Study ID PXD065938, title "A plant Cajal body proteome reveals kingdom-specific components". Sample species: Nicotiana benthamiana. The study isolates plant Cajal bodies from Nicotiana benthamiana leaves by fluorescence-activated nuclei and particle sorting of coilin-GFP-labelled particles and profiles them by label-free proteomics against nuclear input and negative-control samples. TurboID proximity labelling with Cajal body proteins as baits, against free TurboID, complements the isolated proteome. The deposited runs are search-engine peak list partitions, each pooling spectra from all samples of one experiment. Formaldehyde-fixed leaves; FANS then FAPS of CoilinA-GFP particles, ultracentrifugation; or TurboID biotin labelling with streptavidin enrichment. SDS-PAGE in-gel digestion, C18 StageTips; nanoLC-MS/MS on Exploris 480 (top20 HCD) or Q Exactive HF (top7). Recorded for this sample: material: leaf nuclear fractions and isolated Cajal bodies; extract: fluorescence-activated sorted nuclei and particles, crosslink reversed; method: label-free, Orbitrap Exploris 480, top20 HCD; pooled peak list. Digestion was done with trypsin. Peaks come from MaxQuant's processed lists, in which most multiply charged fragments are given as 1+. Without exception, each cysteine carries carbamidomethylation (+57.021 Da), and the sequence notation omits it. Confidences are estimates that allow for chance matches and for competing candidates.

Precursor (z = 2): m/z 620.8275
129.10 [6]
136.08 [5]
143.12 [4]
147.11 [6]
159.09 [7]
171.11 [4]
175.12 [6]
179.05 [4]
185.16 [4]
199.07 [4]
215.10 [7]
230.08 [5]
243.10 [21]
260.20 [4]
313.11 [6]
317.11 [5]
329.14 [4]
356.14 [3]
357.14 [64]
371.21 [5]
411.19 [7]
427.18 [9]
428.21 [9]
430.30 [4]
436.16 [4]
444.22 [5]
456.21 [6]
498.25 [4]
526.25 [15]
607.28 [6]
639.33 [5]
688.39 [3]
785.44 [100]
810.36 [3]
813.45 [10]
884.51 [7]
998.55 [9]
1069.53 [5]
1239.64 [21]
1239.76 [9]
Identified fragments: 785.44: y7; 357.14: b3; 243.10: b2; 526.25: PEEAV internal; 428.21: a4; 998.55: y9; 427.18: PEEA internal; 884.51: y8; 215.10: a2; 147.11: y1; 456.21: b4; 129.10: y1-18; 639.33: PEEAVI internal; 230.08: DN internal; 143.12: AV-28 internal; 329.14: a3; 171.11: AV internal; 430.30: y4; 260.20: y2; 356.14: PEE internal; 688.39: y6
Candidate sequences:
  (+26.02)-TDNVPEEAVIK | 85%
Theoretical neutral mass: 1239.6347 Da
Matched intensity: 71%
Observed mass: 1239.640 Da
Stretches of unproven order: T1-D2, A8-V9